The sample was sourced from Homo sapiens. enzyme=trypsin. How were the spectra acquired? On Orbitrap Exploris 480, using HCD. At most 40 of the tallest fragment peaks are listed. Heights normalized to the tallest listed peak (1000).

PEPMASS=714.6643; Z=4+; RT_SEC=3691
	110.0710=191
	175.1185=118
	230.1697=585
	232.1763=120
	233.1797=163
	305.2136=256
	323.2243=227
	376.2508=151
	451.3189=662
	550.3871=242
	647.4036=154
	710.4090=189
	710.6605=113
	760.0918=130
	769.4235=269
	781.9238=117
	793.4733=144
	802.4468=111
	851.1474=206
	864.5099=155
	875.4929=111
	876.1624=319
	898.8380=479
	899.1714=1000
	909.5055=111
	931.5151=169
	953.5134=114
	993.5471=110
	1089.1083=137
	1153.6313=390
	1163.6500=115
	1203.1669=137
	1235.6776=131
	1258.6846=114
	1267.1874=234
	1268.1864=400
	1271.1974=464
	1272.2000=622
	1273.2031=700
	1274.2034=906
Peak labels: [(451.3189, "y(1)"), (550.3871, "y(2)"), (793.4733, "y(4)"), (864.5099, "y(5)"), (1163.6500, "y(8)"), (781.9238, "y(11)^2+"), (376.2508, "b(1)"), (647.4036, "b(6)^2+"), (1089.1083, "b(14)^2+"), (1153.6313, "b(15)^2+"), (769.4235, "b(15)^3+"), (1203.1669, "b(16)^2+"), (802.4468, "b(16)^3+"), (931.5151, "b(11)-NH3^2+"), (710.4090, "parent-NH3^4+"), (305.2136, "whole tag"), (710.6605, "parent-NH3^4+ iso1")]
Peptide candidates: {"[TMTpro]-AK[TMTpro]QTLE[Methyl]NERGELANEVK[TMTpro]": 0.80}
Precursor neutral mass: 2854.628 Da